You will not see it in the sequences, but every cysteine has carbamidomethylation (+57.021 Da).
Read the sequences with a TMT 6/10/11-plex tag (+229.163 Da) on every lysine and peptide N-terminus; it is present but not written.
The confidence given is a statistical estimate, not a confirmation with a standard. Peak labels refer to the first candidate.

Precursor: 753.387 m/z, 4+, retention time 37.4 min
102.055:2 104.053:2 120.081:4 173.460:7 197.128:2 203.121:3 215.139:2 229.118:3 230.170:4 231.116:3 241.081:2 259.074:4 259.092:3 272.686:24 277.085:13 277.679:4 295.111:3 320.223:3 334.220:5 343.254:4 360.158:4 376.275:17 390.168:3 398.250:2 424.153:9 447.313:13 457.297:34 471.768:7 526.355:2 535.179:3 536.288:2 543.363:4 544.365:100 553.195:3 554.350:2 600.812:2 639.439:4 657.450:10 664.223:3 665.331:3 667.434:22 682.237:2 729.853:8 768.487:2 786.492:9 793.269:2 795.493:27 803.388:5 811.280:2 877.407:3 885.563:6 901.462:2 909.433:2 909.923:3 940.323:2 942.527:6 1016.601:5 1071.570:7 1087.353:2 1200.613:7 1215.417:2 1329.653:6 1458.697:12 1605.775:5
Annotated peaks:
102.06  immonium E
104.05  immonium M
120.08  immonium F
203.12  int. MV-CO
229.12  int. VE
230.17  cleaved tag
231.12  int. MV
241.08  int. EE-H2O
259.07  int. M(ox)E-H2O
259.09  int. EE
272.69  y(3) 2+
277.09  int. M(ox)E
295.11  int. FM(ox)
343.25  b(1)
360.16  int. MVE
376.28  y(1)
390.17  int. M(ox)EI
424.15  int. EFM(ox)
447.31  y(2)
457.30  b(2)
526.36  a(3)
544.37  y(3)
553.20  int. EEFM(ox)
554.35  b(3)
639.44  y(4)-H2O
657.45  y(4)
667.43  b(4)
768.49  y(5)-H2O
786.49  y(5)
795.49  b(5)
885.56  y(6)
942.53  b(6)
1016.60  y(7)
1071.57  b(7)
1200.61  b(8)
1329.65  b(9)
1458.70  b(10)
1605.78  b(11)
Best hit: INPLQM(ox)EEEEFM(ox)EIMVEIPAK 95%
Modifications: oxidation on M6 and oxidation on M12
Intensity explained: 82%
Bonds covered: 18 of 20
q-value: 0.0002
Precursor neutral mass: 3009.519 Da

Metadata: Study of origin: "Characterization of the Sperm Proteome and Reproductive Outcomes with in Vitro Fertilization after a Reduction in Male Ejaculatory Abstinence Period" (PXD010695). In terms of species, the sample is from Homo sapiens. Sample details: material: sperm from semen; clinical group: normal. Proteolytic enzyme: trypsin. Instrument: Orbitrap Fusion, HCD.